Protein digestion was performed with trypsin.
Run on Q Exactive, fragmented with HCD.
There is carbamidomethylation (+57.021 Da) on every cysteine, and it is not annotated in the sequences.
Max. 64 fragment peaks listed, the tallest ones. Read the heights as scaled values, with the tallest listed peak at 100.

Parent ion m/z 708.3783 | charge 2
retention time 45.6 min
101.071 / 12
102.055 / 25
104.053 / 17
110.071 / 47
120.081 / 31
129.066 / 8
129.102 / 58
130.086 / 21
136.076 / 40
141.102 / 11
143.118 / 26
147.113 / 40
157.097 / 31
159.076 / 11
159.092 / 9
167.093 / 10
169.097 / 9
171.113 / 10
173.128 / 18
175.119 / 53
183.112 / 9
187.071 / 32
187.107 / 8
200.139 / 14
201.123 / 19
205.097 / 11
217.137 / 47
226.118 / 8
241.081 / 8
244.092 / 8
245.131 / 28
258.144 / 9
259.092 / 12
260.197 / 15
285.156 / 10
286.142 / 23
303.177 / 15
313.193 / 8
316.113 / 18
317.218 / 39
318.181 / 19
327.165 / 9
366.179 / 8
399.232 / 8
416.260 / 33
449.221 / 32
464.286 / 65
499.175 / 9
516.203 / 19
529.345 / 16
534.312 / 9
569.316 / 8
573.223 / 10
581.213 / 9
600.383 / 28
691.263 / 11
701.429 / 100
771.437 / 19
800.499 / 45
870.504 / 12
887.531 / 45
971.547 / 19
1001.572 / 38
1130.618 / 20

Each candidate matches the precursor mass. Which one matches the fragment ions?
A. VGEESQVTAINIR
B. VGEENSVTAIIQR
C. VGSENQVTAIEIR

Option B, VGEENSVTAIIQR. b and y ions matched: 5 for A, 12 for B and 2 for C.

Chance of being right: 99%
Fragment matches:
- immonium Q, 101.071
- immonium E, 102.055
- a2, 129.102
- b2, 157.097
- y1, 175.119
- a3, 258.144
- b3, 286.142
- y2, 303.177
- GEE internal, 316.113
- y3-NH3, 399.232
- y3, 416.260
- y4, 529.345
- y5, 600.383
- y6, 701.429
- y7, 800.499
- y8-NH3, 870.504
- y8, 887.531
- y9, 1001.572
- y10, 1130.618